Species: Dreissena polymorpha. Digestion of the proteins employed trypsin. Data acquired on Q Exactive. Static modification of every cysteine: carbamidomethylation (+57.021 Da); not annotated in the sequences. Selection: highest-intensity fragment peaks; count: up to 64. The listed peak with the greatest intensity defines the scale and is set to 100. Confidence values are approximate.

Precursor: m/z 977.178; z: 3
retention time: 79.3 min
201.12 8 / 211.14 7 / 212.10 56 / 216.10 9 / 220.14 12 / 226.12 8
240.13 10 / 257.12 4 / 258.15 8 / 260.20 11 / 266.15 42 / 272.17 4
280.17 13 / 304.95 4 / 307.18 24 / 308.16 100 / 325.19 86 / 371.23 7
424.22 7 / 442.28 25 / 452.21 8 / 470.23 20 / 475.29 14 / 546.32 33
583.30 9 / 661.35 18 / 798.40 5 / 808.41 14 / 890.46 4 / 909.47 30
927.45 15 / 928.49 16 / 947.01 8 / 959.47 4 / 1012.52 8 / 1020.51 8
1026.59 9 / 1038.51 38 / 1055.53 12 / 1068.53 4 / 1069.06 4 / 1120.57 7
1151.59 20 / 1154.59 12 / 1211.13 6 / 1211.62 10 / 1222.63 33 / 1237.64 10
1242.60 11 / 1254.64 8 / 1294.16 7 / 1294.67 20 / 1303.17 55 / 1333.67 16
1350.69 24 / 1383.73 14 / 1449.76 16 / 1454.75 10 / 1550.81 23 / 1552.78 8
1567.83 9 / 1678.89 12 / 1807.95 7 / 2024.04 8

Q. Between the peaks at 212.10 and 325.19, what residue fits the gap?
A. It works out to 113.09, which fits leucine or isoleucine (L/I) (residue mass 113.08).

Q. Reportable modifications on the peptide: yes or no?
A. None to report.

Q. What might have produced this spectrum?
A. NPLPSIGDISQEKTVQAIETFDASQLK
How sure: 99%
Other contenders: n/a

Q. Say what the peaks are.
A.
201.12  internal-SI
211.14  internal-PL
212.10  b2+
216.10  internal-SQ
240.13  internal-EK-H2O
258.15  internal-EK
260.20  y2+
307.18  b3-H2O+
308.16  b3-NH3+
325.19  b3+
371.23  y3-NH3+
470.23  internal-PSIGD
475.29  y4+
546.32  y5+
583.30  internal-PSIGDI
661.35  y6+
808.41  y7+
890.46  b9-NH3+
909.47  y8+
1020.51  y9-H2O+
1038.51  y9+
1151.59  y10+
1154.59  y21++
1211.13  y22++
1222.63  y11+
1254.64  y23++
1294.16  y24-H2O++
1294.67  y24-NH3++
1303.17  y24++
1333.67  y12-NH3+
1350.69  y12+
1449.76  y13+
1550.81  y14+
1678.89  y15+
1807.95  y16+

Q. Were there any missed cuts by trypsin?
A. Missed sites: 1, after K13.

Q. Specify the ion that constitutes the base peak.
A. The peak at m/z 308.16 belongs to b3-NH3+, i.e. the first 3 residues (NPL), charge 1+ after loss of ammonia.